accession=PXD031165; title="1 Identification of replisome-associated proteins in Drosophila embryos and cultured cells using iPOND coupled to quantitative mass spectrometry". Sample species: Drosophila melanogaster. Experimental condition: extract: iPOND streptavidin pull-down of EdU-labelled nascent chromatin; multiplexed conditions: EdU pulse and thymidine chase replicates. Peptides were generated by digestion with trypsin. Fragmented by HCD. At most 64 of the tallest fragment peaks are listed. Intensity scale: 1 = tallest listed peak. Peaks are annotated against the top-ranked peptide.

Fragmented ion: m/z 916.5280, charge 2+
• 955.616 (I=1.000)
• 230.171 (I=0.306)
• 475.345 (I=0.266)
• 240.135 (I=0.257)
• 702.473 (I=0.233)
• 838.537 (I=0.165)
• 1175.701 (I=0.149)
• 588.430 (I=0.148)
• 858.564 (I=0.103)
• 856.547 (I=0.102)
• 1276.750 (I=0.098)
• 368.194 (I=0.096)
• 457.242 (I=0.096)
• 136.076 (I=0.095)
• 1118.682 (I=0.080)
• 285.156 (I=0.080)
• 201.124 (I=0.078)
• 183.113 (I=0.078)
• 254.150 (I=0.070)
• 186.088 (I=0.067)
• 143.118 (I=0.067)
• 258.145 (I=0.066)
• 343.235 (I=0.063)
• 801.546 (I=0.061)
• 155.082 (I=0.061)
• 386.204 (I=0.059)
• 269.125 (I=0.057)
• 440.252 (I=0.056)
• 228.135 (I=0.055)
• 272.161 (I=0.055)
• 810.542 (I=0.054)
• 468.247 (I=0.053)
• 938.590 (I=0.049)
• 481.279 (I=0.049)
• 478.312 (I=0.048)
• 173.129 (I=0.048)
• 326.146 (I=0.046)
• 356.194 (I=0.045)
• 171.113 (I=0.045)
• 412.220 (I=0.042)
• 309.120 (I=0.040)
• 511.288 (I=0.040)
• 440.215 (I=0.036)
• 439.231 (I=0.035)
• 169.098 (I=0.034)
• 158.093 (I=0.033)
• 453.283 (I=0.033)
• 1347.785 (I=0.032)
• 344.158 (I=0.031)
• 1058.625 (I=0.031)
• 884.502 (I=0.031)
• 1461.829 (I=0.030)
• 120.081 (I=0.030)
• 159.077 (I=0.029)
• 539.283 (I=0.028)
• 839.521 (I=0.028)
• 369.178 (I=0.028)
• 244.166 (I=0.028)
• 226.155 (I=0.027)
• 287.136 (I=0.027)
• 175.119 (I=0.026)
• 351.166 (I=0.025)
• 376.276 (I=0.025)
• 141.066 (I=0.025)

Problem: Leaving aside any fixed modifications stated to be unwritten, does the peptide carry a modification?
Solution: Yes, list a TMT 6/10/11-plex tag on K15.

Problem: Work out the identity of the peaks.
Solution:
475.345 y2
588.430 y3
702.473 y4
801.546 y5
858.564 y6
955.616 y7
1118.682 y8
1175.701 y9
1276.750 y10
1347.785 y11
1461.829 y12
201.124 b2
258.145 b3
938.590 y7-17
183.113 b2-18
240.135 b3-18
468.247 b5-17
539.283 b6-17
173.129 a2
141.066 int(TG-18)
143.118 int(GL-28)
155.082 int(PG)
158.093 int(NA-28)
159.077 int(TG)
171.113 int(GL)
186.088 int(NA)
228.135 int(LN)
254.150 int(PGV)
269.125 int(NAT-18)
272.161 int(TGL)
285.156 int(GLN)
287.136 int(NAT)
344.158 int(NATG)
356.194 int(GLNA)
368.194 int(PGVN)
386.204 int(TGLN)
481.279 int(PGVNL)
838.537 int(PGVNLK(+229.16))
136.076 Y immonium
230.171 intact tag

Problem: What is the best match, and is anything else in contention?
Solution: VTGLNATGYPGVNLK(+229.16)V
Estimated confidence: 99%

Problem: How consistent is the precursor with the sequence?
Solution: By calculation the m/z is 916.5276, which means an error of +0.4 ppm.

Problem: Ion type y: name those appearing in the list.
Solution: y2, y3, y4, y5, y6, y7, y8, y9, y10, y11 and y12.